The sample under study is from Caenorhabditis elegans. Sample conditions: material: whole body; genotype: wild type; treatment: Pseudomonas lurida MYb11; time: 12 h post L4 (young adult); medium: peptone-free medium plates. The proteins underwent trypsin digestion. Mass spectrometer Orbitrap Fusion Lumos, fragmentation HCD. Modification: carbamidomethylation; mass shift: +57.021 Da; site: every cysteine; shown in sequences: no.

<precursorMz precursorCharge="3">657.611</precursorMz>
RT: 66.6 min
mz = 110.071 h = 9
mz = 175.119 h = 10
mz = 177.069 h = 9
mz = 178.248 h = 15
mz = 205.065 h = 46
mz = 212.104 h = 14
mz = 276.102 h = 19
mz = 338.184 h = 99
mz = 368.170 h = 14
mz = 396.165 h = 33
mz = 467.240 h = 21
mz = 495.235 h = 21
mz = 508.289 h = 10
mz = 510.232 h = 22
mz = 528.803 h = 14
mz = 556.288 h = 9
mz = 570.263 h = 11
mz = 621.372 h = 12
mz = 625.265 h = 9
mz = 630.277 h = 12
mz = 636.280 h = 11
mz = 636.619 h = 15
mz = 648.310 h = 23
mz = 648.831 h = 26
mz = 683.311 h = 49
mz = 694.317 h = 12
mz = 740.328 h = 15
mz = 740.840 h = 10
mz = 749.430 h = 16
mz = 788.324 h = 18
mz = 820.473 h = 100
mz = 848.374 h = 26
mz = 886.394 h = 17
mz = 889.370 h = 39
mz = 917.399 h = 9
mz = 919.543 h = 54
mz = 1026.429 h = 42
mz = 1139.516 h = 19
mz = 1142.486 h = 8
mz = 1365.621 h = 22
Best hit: M[Oxidation]GASENPELHTYDGDYR
P(correct): 0.99
Chemical formula: C82H119N23O32S; Monoisotopic mass: 1969.8112 Da; Cleavages seen: 12 of 16; Precursor neutral mass: 1969.811 Da; Order not shown by the fragments: M1-G2, S4-E5, P7-E8, G14-D15
Annotated peaks:
y2 338.184
y11++ 683.311
b2 205.065
y8 1026.429
y7 889.370
y14++ 848.374
y11 1365.621
y4 510.232
b3 276.102
y9 1139.516
y6 788.324
y12++ 740.328
prec-CH4SO+++ isotope 636.619
b3-CH4SO 212.104
y9++ 570.263
prec-CH4SO+++ 636.280
y1 175.119
a2 177.069
y5 625.265
immonium H 110.071